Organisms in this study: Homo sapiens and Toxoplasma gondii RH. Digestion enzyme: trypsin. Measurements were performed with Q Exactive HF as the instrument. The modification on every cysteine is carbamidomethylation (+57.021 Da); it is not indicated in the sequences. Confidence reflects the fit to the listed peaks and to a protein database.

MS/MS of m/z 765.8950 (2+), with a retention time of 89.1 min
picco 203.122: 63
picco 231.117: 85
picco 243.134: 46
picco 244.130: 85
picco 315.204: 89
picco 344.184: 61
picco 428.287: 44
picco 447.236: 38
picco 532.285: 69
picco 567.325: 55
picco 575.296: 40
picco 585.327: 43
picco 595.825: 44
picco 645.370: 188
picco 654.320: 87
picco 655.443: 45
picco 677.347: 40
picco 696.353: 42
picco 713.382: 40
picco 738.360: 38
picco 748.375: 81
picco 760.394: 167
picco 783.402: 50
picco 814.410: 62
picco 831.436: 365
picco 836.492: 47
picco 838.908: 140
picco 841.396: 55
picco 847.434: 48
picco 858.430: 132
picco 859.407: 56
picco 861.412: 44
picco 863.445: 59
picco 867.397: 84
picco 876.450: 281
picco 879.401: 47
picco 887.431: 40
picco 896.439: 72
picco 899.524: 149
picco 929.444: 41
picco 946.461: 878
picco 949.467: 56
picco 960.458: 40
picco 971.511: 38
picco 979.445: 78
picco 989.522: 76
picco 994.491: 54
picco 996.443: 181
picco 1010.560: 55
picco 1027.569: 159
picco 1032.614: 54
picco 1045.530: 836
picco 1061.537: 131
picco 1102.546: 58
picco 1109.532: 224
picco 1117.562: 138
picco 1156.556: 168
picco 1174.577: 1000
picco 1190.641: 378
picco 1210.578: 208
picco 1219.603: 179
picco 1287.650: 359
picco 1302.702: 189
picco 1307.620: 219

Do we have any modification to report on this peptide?
No.

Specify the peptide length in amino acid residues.
The peptide has 15 residues.

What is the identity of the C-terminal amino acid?
That is arginine (R).

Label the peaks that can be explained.
243.134	internal LE
244.130	b3
532.285	y5
585.327	b6
645.370	y6
760.394	y7
814.410	y8-NH3
831.436	y8
929.444	y9-NH3
946.461	y9
1045.530	y10
1156.556	y11-H2O
1174.577	y11
1287.650	y12

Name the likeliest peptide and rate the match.
1) TAALEVDADLSQAAR (0.99)

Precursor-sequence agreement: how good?
The mass error is +4.5 ppm, as the calculated m/z is 765.8916.

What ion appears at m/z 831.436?
The m/z 831.436 peak is y8, meaning the last 8 residues (ADLSQAAR), charge 1+.

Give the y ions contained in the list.
y5, y6, y7, y8, y9, y10, y11 and y12.

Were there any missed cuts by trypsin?
It has none.